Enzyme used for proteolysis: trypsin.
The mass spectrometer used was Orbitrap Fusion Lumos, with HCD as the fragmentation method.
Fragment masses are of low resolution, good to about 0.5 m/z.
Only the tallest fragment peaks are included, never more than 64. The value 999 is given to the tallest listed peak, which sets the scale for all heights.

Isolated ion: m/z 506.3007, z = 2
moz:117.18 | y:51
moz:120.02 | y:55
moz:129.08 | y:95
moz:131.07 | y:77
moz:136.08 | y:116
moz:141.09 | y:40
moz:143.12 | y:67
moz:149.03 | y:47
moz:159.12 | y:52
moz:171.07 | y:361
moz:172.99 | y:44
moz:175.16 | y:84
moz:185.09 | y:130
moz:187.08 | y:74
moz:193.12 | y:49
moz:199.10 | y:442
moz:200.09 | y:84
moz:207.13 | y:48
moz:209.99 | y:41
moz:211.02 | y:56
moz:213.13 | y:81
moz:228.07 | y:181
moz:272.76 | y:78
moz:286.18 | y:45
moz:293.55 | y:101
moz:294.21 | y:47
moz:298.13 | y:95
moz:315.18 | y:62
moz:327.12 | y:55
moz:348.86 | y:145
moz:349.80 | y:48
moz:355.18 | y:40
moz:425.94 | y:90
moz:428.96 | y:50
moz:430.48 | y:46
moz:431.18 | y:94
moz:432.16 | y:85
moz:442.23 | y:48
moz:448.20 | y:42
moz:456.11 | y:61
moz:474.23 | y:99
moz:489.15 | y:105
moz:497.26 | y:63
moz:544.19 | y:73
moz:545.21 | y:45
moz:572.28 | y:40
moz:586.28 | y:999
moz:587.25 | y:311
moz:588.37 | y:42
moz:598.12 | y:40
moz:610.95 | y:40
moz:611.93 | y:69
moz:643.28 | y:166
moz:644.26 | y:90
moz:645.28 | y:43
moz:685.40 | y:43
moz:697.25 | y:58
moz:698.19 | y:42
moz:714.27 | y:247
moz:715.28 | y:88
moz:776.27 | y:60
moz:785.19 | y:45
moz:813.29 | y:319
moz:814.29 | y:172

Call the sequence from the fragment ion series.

For precursor m/z 506.3007 and charge 2+: neutral mass 1010.587 Da.

y-ion ladder, read starting at the C-terminus, from H2O plus a proton (19.018):
y1 175.16: +156.14 = R
y? 432.16: +257.00 = a gap (could be A + W, or C(+57.02) + P, or E + K/Q, or R + T, in either order)
y? 489.15: +56.99 = G
y? 586.28: +97.13 = P
y? 714.27: +127.99 = K/Q
y? 813.29: +99.02 = V
From the end of the y ladder to the whole peptide (MH+): 198.30 = a gap (could be P + T, or V + V, in either order)

Starting from a proton (1.007), the b series reads from the N-terminus:
b2 199.10: +198.09 = a gap (could be P + T, or V + V, in either order)
b3 298.13: +99.03 = V

Partial sequence: [198.09]V(K/Q)PG[257.00]R.

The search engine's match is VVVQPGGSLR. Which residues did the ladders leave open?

198.09: VV, 198.137 by calculation
257.00: GSL, 257.138 by calculation
Total: 1010.587 Da calculated, 1010.587 Da from the precursor.

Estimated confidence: 99%
Peaks accounted for: 586.28 y6, 199.10 b2, 171.07 a2, 813.29 y8, 587.25 y6 13C, 714.27 y7, 814.29 y8 13C, 348.86 y7-H2O 2+, 489.15 y5, 293.55 y6 2+, 298.13 b3, 715.28 y7 13C, 432.16 y4, 175.16 y1, 497.26 prec-H2O 2+, 697.25 y7-NH3